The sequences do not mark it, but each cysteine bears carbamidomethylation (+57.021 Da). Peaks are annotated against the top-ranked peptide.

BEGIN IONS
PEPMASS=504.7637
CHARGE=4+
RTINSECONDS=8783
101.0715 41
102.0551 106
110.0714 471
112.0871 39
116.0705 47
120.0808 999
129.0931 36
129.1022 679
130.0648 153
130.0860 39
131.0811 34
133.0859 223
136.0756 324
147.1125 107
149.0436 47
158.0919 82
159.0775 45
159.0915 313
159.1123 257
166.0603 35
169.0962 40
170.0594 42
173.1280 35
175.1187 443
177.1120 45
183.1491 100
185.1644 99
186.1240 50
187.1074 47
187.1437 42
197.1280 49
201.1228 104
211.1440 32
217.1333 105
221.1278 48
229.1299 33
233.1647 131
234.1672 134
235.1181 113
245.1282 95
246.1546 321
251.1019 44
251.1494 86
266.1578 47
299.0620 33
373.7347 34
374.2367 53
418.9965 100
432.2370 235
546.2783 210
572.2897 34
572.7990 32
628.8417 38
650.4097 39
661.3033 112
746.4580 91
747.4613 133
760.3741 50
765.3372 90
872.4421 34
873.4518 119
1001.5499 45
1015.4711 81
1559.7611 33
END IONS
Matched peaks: 110.0714 (immonium H), 112.0871 (immonium R-17), 120.0808 (immonium F), 131.0811 (GT-28 internal), 158.0919 (y1-17), 159.0775 (GT internal), 159.0915 (immonium W), 169.0962 (b2-17), 175.1187 (y1), 186.1240 (b2), 229.1299 (y2-17), 246.1546 (y2), 251.1494 (LH internal), 432.2370 (y3), 546.2783 (y4), 572.2897 (b10^2), 628.8417 (b11^2), 661.3033 (y5), 760.3741 (y6), 765.3372 (b7), 873.4518 (y7), 1001.5499 (y8), 1015.4711 (b9)
Peptide matches:
1. KGTFTDDLHKLVDNWAR (99%)
PTMs: none
Calculated monoisotopic mass: 2015.0225 Da
Precursor error: +1.6 ppm
Matched intensity: 50%
Bonds covered: 10 of 16
Taxon: Homo sapiens
Stretches of unproven order: K1-G2, T3-D7, L8-H9

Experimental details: The analysed material came from Homo sapiens. Recorded for this sample: material: primary fibroblasts; treatment: untreated control; extract: cytoplasmic fraction; method: LC-MS/MS data-dependent, Q Exactive, label-free. The digestion used trypsin. The peptide ions were fragmented by HCD.